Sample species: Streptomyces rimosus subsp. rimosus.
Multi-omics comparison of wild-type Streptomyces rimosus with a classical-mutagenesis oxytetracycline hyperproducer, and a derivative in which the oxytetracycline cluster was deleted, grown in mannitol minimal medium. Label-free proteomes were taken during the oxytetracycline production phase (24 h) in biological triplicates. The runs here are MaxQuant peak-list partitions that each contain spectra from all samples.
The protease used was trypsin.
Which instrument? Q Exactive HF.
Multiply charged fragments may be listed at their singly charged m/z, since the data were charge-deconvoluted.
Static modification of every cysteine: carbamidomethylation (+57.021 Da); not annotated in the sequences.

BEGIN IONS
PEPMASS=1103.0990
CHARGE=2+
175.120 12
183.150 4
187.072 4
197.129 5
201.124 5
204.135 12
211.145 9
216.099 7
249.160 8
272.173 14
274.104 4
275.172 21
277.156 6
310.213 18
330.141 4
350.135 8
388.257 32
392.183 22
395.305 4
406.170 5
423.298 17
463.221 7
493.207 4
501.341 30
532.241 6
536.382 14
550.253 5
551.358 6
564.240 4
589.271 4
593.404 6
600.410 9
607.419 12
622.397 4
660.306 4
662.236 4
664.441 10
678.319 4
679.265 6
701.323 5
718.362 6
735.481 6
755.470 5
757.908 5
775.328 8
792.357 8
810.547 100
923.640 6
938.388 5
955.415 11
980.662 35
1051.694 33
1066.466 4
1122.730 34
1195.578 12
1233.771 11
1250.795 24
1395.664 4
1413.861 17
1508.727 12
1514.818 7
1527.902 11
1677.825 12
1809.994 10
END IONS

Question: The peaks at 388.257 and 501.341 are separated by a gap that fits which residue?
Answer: It works out to 113.084, which fits leucine or isoleucine (L/I) (residue mass 113.084).

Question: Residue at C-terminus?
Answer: Lysine (K)

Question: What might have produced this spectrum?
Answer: IYDASQNYQAAGIPLVILAGK
How sure: very strong, 99%

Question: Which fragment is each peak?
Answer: y8 = 810.547, y10 = 980.662, y12 = 1122.730, y11 = 1051.694, y4 = 388.257, y5 = 501.341, y13 = 1250.795, b3 = 392.183, y3 = 275.172, internal-PLV = 310.213, internal-IPLV = 423.298, y14 = 1413.861, internal-PLVIL = 536.382, y2 = 204.135, internal-PLVILA = 607.419, y15 = 1527.902, b8 = 955.415, y13-17 = 1233.771, y6 = 600.410, internal-IP = 211.145, b7 = 792.357, a2 = 249.160, internal-YDA = 350.135, b7-17 = 775.328, internal-SQ = 216.099, b4 = 463.221, b2 = 277.156, b5-18 = 532.241, y9 = 923.640, b5 = 550.253, b8-17 = 938.388, internal-IP-28 = 183.150, b6 = 678.319, b9-17 = 1066.466, internal-DA = 187.072, internal-SQN = 330.141, internal-DAS = 274.104, internal-SQNY = 493.207, b13 = 1395.664, b6-18 = 660.306

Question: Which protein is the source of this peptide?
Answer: Aconitate hydratase (acnA, A0ABY3YWV9), residues 765 to 785.

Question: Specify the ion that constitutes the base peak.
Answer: Peak at m/z 810.547, assigned y8: the last 8 residues (PLVILAGK), charge 1+.